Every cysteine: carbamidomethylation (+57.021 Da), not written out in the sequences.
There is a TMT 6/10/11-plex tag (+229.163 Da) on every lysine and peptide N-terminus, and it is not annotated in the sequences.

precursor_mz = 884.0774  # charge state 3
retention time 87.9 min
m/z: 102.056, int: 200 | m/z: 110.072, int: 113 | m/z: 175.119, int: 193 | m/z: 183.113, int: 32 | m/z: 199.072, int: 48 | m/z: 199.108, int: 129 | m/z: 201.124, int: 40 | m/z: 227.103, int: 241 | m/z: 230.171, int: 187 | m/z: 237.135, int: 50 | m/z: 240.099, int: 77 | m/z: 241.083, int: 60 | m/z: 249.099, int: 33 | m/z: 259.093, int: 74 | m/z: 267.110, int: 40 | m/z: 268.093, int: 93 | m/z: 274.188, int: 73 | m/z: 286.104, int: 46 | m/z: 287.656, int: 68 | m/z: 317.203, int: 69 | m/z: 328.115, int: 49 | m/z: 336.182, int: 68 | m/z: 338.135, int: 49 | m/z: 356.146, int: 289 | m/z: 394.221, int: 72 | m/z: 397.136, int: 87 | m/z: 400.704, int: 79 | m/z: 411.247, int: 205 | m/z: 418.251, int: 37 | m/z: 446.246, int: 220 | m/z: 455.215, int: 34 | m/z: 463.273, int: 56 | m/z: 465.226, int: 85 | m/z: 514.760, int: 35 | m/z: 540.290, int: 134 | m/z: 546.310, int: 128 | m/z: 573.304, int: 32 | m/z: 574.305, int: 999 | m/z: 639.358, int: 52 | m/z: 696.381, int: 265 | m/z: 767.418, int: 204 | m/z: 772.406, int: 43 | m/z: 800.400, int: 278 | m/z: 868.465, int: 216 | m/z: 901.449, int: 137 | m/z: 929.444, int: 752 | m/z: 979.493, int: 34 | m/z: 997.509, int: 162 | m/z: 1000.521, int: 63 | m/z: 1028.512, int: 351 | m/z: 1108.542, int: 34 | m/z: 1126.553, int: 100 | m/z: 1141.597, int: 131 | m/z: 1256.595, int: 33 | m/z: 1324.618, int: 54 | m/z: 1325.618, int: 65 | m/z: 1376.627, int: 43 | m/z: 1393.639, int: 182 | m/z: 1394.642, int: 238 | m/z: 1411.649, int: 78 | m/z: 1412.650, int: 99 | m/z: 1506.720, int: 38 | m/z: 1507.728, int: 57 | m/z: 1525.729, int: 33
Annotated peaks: 175.119 is y1, 274.188 is y2, 411.247 is y3, 540.290 is y4, 639.358 is y5, 696.381 is y6, 767.418 is y7, 868.465 is y8, 997.509 is y9, 1126.553 is y10, 317.203 is b1, 446.246 is b2, 574.305 is b3, 800.400 is b5, 929.444 is b6, 1028.512 is b7, 1141.597 is b8, 394.221 is y3-NH3, 979.493 is y9-H2O, 1108.542 is y10-H2O, 1324.618 is y12-H3PO4, 1411.649 is y13-H3PO4, 418.251 is a2, 546.310 is a3, 772.406 is a5, 901.449 is a6, 1000.521 is a7, 1325.618 is p++, 183.113 is internal-LS-H2O, 199.108 is internal-PE-CO, 201.124 is internal-LS, 227.103 is internal-PE, 237.135 is internal-HV, 241.083 is internal-EE-H2O, 249.099 is internal-EH-H2O, 259.093 is internal-EE, 267.110 is internal-EH, 338.135 is internal-PEE-H2O, 356.146 is internal-PEE, 455.215 is internal-PEEV, 102.056 is E immonium, 110.072 is H immonium, 230.171 is whole tag, 1412.650 is y13-H3PO4 iso1
Sequences that fit:
1. SEQPEEVLSS(+79.97)EEETAGVEHVR (85%)
2. SEQPEEVLS(+79.97)SEEETAGVEHVR (15%)
Formula: C104[13C]4H174N28[15N]O46P | Cleavages seen: 17 of 20 | Source protein: Receptor-type tyrosine-protein phosphatase N2 (Ptprn2, P80560) | Organism: Mus musculus | Neutral mass: 2649.210 Da | Order taken from the database: P4-E5, S9-E11

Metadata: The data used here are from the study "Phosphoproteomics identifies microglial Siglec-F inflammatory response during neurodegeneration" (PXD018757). The sample derives from Mus musculus. Sample conditions: method: TMT labelled, phosphopeptide enrichment, LC-MS/MS. Protein digestion was performed with trypsin. Precursors were fragmented using HCD.